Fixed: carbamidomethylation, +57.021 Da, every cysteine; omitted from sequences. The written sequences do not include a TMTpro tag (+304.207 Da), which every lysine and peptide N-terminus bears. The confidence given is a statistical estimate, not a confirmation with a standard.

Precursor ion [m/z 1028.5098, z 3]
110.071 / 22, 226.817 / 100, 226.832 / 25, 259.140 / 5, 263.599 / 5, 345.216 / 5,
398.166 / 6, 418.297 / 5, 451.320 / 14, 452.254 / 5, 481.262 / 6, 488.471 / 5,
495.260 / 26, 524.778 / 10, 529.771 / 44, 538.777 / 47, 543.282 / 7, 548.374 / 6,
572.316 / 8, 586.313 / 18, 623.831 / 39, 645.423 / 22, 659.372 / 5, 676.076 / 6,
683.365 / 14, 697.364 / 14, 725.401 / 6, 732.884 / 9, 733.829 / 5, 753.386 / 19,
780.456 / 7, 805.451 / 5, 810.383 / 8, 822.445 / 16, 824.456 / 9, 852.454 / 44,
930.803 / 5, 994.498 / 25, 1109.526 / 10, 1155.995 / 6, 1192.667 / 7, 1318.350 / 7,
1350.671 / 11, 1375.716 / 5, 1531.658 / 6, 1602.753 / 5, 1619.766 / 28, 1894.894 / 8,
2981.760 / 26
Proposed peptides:
  FD[-18.0106]GFVHSIGFAPGDQLDGDYVNAVTR [strong, 85%]
Modifications: dehydration on D2
Molecular formula: C134[13C]7H204N34[15N]2O42
Calculated mass: 3082.5109 Da
Error: -1.1 ppm
Explained intensity: 57%
Bond coverage: 12 of 25
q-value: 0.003
Precursor neutral mass: 3082.508 Da
Residues the ladder does not order: F1-F4, P12-D14, Q15-L16, G18-D19, Y20-R26
Assignments: 822.445: y7; 994.498: y9; 1109.526: y10; 1350.671: y12; 1619.766: y15; 810.383: y15++; 1894.894: y18; 753.386: b4; 852.454: b5; 495.260: b6++; 538.777: b7++; 623.831: b9++; 697.364: b10++; 732.884: b11++; 259.140: y2-NH3; 543.282: y5-NH3; 1602.753: y15-NH3; 529.771: b7-H2O++; 586.313: b8-H2O++; 1375.716: b10-H2O; 824.456: a5; 398.166: int. PGDQ; 110.071: H immonium

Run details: Digest: trypsin. Spectra were acquired on Orbitrap Fusion Lumos.